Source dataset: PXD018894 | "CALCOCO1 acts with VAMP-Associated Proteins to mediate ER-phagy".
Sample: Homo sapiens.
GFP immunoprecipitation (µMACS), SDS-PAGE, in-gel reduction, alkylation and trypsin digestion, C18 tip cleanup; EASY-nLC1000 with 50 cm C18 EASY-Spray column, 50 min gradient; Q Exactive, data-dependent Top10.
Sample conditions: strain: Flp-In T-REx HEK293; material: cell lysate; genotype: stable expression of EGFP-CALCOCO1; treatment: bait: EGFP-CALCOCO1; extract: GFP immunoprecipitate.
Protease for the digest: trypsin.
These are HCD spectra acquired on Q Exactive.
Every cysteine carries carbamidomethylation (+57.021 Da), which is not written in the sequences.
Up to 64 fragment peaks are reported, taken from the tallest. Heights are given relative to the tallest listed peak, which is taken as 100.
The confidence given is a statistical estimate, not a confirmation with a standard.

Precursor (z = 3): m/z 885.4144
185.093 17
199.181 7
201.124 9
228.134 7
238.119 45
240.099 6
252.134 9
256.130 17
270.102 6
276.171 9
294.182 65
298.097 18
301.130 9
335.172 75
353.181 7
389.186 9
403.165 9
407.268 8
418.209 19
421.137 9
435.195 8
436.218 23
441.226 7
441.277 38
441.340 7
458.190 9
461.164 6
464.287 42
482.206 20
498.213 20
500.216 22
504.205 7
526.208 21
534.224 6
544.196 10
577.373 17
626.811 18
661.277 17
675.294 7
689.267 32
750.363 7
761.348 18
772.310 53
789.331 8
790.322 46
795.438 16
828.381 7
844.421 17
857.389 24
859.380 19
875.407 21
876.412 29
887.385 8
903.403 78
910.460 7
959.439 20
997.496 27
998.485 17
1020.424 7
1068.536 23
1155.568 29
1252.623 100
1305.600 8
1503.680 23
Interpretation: VECHYTLPPGTM(ox)PSASDW(diox)IGIFK (confidence 75%); else VECHYTLPP(ox)GTMPSASDW(diox)IGIFK (confidence 15%)
Precursor neutral mass: 2653.221 Da
Fragment matches (first sequence): y11 = 1252.623 | b7 = 903.403 | y2 = 294.182 | b6-H2O = 772.310 | b6 = 790.322 | int(PGT-H2O) = 238.119 | y4 = 464.287 | b5 = 689.267 | y10 = 1155.568 | y16^2+ = 876.412 | y8 = 997.496 | y9 = 1068.536 | int(PPGTM(ox)) = 500.216 | b4 = 526.208 | a7 = 875.407 | a4 = 498.213 | int(CH) = 298.097 | y11^2+ = 626.811 | y5 = 577.373 | a5 = 661.277 | int(PGT) = 256.130 | int(PS) = 185.093 | y16-CH4SO^2+ = 844.421 | y6 = 795.438 | int(PPG) = 252.134 | int(SDW(diox)) = 421.137 | int(HY) = 301.130 | int(PSASD) = 458.190 | a2 = 201.124 | int(PGTM(ox)) = 403.165 | y2-H2O = 276.171 | y3 = 407.268 | int(DW(diox)IG) = 504.205 | y7 = 910.460 | int(PPGT) = 353.181 | int(CH-CO) = 270.102 | int(CHY) = 461.164